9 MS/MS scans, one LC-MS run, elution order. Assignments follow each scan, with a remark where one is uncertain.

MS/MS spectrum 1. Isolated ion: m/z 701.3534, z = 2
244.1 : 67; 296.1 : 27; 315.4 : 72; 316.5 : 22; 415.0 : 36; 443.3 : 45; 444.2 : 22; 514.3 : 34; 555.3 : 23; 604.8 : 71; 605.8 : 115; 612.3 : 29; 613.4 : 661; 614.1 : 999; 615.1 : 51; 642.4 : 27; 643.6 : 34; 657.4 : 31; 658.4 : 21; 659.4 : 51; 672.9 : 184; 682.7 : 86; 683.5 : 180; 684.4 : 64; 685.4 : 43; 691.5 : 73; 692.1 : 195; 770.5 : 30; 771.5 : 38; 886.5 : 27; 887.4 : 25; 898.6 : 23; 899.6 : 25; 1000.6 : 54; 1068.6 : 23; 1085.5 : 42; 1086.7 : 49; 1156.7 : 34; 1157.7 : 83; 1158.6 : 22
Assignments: 443.3 y(4), 514.3 y(5), 612.3 b(6)-H2O, 613.4 y(11) 2+, 642.4 y(6), 691.5 p-H2O 2+, 692.1 p-NH3 2+, 770.5 y(7), 886.5 b(8), 1068.6 b(10)-NH3, 1085.5 b(10)
Top candidate: SSPETQQQAQAPK at M+2
Certainty: 85%
Competing matches: SSPETQQ(deam)QAQAPK at M+1 5%
A deamidated peptide is hard to tell from a heavier isotope of the unmodified one.
Molecular formula: C57H94N18O23

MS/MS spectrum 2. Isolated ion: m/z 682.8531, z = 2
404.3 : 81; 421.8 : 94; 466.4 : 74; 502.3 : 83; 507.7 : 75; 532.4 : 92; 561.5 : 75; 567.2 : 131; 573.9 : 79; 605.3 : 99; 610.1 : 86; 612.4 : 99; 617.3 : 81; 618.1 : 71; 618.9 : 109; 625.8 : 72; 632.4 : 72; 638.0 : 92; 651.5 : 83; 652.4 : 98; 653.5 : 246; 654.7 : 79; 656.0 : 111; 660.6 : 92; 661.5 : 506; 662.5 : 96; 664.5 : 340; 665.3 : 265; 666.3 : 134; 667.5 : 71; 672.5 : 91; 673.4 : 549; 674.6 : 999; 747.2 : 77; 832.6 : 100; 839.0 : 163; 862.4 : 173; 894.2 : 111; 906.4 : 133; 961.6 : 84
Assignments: 404.3 y(4), 502.3 b(5), 532.4 y(6), 617.3 b(6), 672.5 y(8)-H2O, 673.4 p-H2O 2+, 674.6 b(7), 832.6 b(9), 862.4 y(10), 961.6 y(11)
Top candidate: AFLAVDGGTGAASAR at M+1
Certainty: 55%

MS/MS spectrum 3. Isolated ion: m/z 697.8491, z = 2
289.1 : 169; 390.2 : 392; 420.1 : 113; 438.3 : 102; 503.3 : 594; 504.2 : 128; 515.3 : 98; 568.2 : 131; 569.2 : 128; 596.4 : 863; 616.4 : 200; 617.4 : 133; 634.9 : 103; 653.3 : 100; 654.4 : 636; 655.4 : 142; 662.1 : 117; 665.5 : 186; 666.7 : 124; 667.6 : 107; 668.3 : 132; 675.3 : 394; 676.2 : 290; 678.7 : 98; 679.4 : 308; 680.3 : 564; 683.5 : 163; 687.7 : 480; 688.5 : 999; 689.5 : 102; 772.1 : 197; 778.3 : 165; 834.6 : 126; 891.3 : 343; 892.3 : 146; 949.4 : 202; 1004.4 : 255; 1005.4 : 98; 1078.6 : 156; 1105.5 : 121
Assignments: 289.1 y(3), 390.2 y(4), 503.3 y(5), 504.2 y(5) isotope, 596.4 y(11) 2+, 616.4 y(6), 688.5 p-H2O 2+, 778.3 b(7), 891.3 b(8), 892.3 b(8) isotope, 949.4 y(9), 1004.4 b(9), 1005.4 b(9) isotope, 1078.6 y(10), 1105.5 b(10)
Top candidate: AMLEDM(ox)AILTGGR at M+1
Certainty: 99%
Molecular formula: C57H100N16O20S2 | Source protein: Chaperonin GroEL (groEL, A0A1E7YW66)

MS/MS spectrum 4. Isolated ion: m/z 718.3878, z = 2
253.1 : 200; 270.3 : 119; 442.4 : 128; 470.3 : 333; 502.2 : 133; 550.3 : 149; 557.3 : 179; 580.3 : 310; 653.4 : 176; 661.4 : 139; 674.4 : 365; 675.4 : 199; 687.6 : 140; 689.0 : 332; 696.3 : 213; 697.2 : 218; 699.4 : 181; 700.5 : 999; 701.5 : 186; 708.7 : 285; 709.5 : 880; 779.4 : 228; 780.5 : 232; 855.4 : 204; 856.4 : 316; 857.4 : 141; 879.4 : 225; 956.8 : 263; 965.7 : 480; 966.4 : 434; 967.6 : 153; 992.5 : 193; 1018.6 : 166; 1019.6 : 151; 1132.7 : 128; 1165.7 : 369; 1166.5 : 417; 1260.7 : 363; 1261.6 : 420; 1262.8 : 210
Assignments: 253.1 b(2)-NH3, 270.3 b(2), 470.3 b(4), 557.3 b(5), 580.3 y(4), 699.4 a(7), 709.5 p-H2O 2+, 780.5 y(6), 856.4 b(8), 857.4 b(8) isotope, 879.4 y(7), 966.4 y(8), 967.6 y(8) isotope, 1132.7 b(10), 1166.5 y(10), 1261.6 b(11), 1262.8 b(11) isotope
Top candidate: LRAESVAQ(deam)YLER
Certainty: 90%
Molecular formula: C62H102N18O21 | Mass error: +10.0 ppm

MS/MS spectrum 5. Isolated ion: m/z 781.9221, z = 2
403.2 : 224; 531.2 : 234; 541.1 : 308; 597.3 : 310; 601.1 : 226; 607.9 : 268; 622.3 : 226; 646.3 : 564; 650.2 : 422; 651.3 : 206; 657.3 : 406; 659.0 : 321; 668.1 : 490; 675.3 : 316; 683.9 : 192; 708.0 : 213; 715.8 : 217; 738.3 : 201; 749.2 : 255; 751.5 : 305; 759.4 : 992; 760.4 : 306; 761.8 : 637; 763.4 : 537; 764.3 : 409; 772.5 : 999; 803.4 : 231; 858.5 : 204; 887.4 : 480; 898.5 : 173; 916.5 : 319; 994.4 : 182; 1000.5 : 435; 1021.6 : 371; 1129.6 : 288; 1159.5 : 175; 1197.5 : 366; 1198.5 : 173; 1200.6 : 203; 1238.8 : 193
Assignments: 403.2 y(4), 531.2 y(5), 601.1 y(11) 2+, 646.3 y(6), 657.3 b(6)-H2O or y(12) 2+, 675.3 b(6), 708.0 y(13) 2+, 759.4 y(7), 760.4 y(7) isotope, 772.5 p-H2O 2+, 803.4 b(7), 887.4 y(8), 898.5 b(8)-H2O, 916.5 b(8), 1000.5 y(9), 1129.6 y(10), 1159.5 b(10), 1200.6 y(11)
Top candidate: FTLAELQLDQGQAK at M+1
Certainty: 99%
Molecular formula: C69H112N18O23 | Source protein: Ancillary SecYEG translocon subunit (BAE27_10200, A0A1E7YLM1)

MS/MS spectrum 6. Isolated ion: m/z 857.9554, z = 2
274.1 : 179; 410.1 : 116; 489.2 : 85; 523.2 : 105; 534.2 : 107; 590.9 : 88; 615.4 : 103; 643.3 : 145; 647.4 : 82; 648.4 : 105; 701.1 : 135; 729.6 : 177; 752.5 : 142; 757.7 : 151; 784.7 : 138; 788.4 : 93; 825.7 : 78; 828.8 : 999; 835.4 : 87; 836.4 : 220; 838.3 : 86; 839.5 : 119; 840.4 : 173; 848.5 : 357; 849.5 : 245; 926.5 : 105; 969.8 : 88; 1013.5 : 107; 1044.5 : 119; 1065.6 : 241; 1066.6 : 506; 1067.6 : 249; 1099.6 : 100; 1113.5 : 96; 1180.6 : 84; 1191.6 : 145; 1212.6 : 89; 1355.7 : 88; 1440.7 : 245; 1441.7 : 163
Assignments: 274.1 y(2), 590.9 y(10)-H2O 2+, 615.4 y(5), 643.3 y(11) 2+, 701.1 y(12) 2+ or b(7), 752.5 y(6), 757.7 y(13) 2+, 848.5 p-H2O 2+, 1013.5 y(8), 1099.6 b(10), 1180.6 y(10)-H2O, 1212.6 b(11), 1440.7 b(13), 1441.7 b(13) isotope
Top candidate: SLLDSGQNFHLIDVR at M+1
Certainty: 99%
Molecular formula: C75H120N22O24 | Source protein: Sulfurtransferase (BAE27_00975, A0A1E7YR57)

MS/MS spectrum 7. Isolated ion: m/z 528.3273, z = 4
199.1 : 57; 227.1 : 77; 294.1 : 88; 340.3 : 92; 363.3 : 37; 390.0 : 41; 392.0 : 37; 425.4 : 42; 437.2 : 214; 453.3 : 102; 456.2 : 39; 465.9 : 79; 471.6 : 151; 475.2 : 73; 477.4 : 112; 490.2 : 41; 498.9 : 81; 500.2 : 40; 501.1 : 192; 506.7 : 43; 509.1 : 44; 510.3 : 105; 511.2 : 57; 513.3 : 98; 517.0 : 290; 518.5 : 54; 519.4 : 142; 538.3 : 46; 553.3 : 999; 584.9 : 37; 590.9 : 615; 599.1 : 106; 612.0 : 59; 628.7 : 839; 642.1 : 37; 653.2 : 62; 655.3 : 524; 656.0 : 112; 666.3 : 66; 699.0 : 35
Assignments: 199.1 a(2), 227.1 b(2), 340.3 b(3), 453.3 b(4), 477.4 y(13) 3+, 501.1 y(14) 3+, 510.3 b(5), 553.3 y(16) 3+, 590.9 y(17) 3+, 628.7 y(18) 3+
Top candidate: LLLLGVAPNAAQLRPPRPGR at M+1
Certainty: 55%

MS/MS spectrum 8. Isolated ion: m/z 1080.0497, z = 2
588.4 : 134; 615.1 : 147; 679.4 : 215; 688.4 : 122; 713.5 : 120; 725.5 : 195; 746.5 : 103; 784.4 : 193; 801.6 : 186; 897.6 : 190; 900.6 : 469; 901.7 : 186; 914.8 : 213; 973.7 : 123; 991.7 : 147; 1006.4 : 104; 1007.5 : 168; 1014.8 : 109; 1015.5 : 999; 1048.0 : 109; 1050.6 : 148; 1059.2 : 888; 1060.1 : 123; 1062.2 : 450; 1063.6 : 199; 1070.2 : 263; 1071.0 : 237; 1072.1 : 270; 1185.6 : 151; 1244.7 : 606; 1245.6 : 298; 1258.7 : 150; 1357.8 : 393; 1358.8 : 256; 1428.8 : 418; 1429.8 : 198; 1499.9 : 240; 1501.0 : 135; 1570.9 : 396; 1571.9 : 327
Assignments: 588.4 b(5), 679.4 y(12) 2+, 688.4 y(6), 713.5 b(7)-NH3, 784.4 b(8)-NH3, 801.6 b(8), 897.6 b(9)-NH3, 900.6 y(8), 901.7 y(8) isotope, 914.8 b(9), 1015.5 y(9), 1244.7 y(11), 1245.6 y(11) isotope, 1258.7 b(12), 1357.8 y(12), 1358.8 y(12) isotope, 1428.8 y(13), 1429.8 y(13) isotope, 1499.9 y(14), 1501.0 y(14) isotope, 1570.9 y(15)
Top candidate: FINNVAAAINDDPDTEGLLR at M+1
Certainty: 99%
Molecular formula: C93H148N26O33 | Source protein: Alpha-1,4 glucan phosphorylase (BAE27_07585, A0A1E7YMW2)

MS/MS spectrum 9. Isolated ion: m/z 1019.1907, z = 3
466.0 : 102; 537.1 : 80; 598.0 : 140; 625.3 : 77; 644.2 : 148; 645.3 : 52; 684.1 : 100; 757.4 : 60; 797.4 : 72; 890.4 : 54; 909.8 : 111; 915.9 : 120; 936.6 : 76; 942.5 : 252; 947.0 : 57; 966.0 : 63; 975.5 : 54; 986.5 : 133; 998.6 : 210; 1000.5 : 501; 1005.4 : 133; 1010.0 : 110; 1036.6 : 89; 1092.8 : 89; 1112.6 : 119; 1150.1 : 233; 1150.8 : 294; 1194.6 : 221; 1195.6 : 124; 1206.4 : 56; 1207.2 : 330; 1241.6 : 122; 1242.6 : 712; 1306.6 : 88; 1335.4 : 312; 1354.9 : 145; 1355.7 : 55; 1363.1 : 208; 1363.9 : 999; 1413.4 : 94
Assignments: 598.0 y(10) 2+, 644.2 b(7), 645.3 b(7) isotope, 757.4 b(8), 915.9 y(16) 2+, 942.5 y(27) 3+, 1000.5 y(18) 2+, 1092.8 y(20) 2+, 1150.1 y(21) 2+, 1194.6 y(10), 1195.6 y(10) isotope, 1242.6 y(23) 2+, 1306.6 y(24) 2+, 1363.1 y(26) 2+
Top candidate: (carb)-GMVGGQAIDLAAVGHELAQPALEQMHLQK
Certainty: 35%

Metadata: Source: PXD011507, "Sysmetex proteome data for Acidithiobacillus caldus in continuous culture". The sample was prepared from Acidithiobacillus caldus. Acetone-precipitated proteins dissolved in urea/thiourea, reduced with DTT, alkylated with iodoacetamide, digested with LysC then trypsin, desalted on STAGE tips; nano-LC with a 180 min gradient, Orbitrap MS/MS, positive mode, data-dependent acquisition. Sample conditions: strain: DSM 8584; genome: GCF_000175575.2; setting: axenic continuous culture, 38 °C; medium: Mackintosh basal salt medium with 5 mM potassium tetrathionate, pH 2.0. Proteins were cut into peptides with trypsin. The peptide ions were fragmented by CID; the mass spectrometer was LTQ Orbitrap Elite. Expect fragment mass errors of up to 0.5 m/z.